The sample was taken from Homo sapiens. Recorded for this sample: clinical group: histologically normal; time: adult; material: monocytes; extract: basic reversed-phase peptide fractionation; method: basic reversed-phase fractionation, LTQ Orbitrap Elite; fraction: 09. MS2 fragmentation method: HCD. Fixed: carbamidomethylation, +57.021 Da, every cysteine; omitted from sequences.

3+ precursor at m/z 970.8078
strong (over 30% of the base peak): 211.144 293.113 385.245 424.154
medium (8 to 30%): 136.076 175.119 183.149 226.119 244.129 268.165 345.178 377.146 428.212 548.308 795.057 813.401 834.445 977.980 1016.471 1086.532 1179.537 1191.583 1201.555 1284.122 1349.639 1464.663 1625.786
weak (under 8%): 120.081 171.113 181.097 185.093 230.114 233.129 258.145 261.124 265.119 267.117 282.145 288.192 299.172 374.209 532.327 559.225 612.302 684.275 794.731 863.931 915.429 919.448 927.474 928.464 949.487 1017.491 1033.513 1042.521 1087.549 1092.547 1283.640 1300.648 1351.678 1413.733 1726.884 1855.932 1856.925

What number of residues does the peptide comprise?
Residues: 26.

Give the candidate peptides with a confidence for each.
[Carbamyl]-SLTPSPTTQVETPDLVDHDNTSPLFR [firm, 99%]

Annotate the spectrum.
b2-H2O = 226.119; y14 = 1625.786; y14++ = 813.401; y10 = 1201.555; y1 = 175.119; y9 = 1086.532; y21++ = 1191.583; b2 = 244.129; internal PTTQ = 428.212; y17++ = 977.980; y7 = 834.445; b3 = 345.178; internal PSP = 282.145; y15++ = 863.931; Imm-F = 120.081; y8 = 949.487; y23++ = 1283.640; y4 = 532.327; internal PSPTTQ = 612.302; y19++ = 1092.547; y18-NH3++ = 1033.513; y16-H2O++ = 919.448; y11 = 1300.648; y12 = 1413.733

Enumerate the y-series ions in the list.
y1, y4, y7, y8, y9, y10, y11, y12, y14, y15, y17, y19, y21 and y23.

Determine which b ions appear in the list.
b2 and b3.

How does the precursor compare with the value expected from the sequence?
Error -0.9 ppm vs. calculated m/z 970.8087.